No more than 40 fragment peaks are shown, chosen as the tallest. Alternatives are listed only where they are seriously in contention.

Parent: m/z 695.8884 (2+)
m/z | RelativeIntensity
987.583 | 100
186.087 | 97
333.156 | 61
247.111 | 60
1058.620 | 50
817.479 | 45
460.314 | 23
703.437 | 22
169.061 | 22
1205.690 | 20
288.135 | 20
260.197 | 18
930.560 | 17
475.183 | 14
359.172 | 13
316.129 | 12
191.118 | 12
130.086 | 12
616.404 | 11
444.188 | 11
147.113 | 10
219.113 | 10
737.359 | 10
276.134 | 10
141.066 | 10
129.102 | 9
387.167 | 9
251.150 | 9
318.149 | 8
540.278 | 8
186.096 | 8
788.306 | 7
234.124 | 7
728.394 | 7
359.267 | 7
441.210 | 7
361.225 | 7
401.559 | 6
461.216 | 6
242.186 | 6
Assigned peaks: 987.583 is y10, 186.087 is b2, 333.156 is b3, 1058.620 is y11, 817.479 is y8, 460.314 is y4, 703.437 is y7, 169.061 is b2-17, 1205.690 is y12, 260.197 is y2, 930.560 is y9, 316.129 is b3-17, 191.118 is internal FA-28, 130.086 is y1-17, 616.404 is y6, 444.188 is b5-17, 147.113 is y1, 219.113 is internal FA, 276.134 is internal FAG, 129.102 is y1-18, 387.167 is b4-17, 359.267 is y3, 461.216 is b5, 242.186 is y2-18
Peptide candidates:
1. ANFAGLNSGVTVLK	high, 99%
Elemental formula: C62H103N17O19; Error: +0.5 ppm; Bond coverage: 11 of 13; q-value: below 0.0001; From protein: Conserved repeat domain protein (Fjoh_3952, A5FCV7); Protein positions: 105-118; Protein's organism: Flavobacterium johnsoniae; Precursor neutral mass: 1389.762 Da

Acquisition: Sample: Flavobacterium johnsoniae UW101. Sample details: strain: UW101; extract: SDS-PAGE gel bands, trypsin digest. Digestion was done with trypsin. The instrument was Orbitrap Fusion Lumos.